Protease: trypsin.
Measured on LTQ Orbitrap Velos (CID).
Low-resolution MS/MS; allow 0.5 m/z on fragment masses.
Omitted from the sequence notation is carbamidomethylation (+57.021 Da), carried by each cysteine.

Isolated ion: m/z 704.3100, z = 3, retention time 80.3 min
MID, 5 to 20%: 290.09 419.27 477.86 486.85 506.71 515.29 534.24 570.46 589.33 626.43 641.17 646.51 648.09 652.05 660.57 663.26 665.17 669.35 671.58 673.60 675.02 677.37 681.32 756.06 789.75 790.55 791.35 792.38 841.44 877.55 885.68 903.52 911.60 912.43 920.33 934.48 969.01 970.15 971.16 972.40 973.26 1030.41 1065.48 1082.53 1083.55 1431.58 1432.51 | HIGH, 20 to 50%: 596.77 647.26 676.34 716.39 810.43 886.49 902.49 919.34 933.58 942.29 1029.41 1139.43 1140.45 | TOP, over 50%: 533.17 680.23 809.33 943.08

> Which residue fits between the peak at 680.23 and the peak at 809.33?
The step is 129.10; glutamate (E) has residue mass 129.04 and matches it.

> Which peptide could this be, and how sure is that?
NILENGDYYGYEFNEDR (90%)

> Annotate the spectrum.
y5	680.23
y6	809.33
y4	533.17
y8	1029.41
y15^2	942.29
b10	1139.43
b8	919.34
y9^2	596.77
b10 iso1	1140.45
y6 iso1	810.43
b12^2	716.39
b15-H2O^2	902.49
y8 iso1	1030.41
b9	1082.53
y5-NH3	663.26
y5 iso1	681.32
b15^2	911.60
y4 iso1	534.24
y14^2	885.68
b11^2	652.05
y8^2	515.29
b8 iso1	920.33
y3	419.27
b13^2	789.75
y7	972.40
y10-H2O^2	669.35
b9 iso1	1083.55
y7^2	486.85
b10^2	570.46
b16^2	969.01
b12	1431.58
b6	641.17
y2	290.09

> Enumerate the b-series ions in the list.
b6, b8, b9, b10, b11, b12, b13, b15 and b16.

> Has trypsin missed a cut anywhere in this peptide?
No site was missed.

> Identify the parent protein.
Uncharacterized protein (mhp385, Q600R9, Mesomycoplasma hyopneumoniae), residues 522 to 538.

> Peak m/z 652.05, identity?
m/z 652.05 is b11^2: the first 11 residues (NILENGDYYGY), charge 2+.